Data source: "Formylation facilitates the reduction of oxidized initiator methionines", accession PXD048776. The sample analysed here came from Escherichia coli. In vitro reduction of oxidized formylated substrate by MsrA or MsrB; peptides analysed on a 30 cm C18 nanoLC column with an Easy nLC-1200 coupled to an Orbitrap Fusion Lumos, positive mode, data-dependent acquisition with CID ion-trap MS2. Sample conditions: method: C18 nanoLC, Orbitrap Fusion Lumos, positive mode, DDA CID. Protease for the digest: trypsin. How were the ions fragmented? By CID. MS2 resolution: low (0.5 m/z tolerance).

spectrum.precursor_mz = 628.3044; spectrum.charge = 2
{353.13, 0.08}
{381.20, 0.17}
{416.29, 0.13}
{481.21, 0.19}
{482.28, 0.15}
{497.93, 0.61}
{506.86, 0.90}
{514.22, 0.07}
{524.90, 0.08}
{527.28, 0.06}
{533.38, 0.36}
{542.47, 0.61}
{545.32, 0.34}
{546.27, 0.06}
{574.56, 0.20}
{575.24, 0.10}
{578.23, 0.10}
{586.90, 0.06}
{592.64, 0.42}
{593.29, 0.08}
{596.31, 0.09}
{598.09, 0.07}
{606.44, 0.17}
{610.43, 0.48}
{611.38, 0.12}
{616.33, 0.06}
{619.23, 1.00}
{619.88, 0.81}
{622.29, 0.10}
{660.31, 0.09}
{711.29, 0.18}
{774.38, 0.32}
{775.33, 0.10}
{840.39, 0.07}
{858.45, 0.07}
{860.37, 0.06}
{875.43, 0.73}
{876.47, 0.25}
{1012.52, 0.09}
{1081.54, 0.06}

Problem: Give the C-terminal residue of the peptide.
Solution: Arginine (R)

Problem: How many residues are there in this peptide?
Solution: Peptide length = 11 residues.

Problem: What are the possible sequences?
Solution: TAAHTNDELQR
How sure: almost certain, 99%

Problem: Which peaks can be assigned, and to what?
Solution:
353.13	a4
381.20	b4
416.29	y3
482.28	b5
506.86	y8^2+
527.28	y4-H2O
542.47	y9^2+
545.32	y4
546.27	y4 13C
578.23	b6-H2O
596.31	b6
619.23	parent-H2O^2+
660.31	y5
711.29	b7
774.38	y6
775.33	y6 13C
840.39	b8
858.45	y7-NH3
875.43	y7
876.47	y7 13C
1012.52	y8
1081.54	b10

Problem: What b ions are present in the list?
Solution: b4, b5, b6, b7, b8 and b10.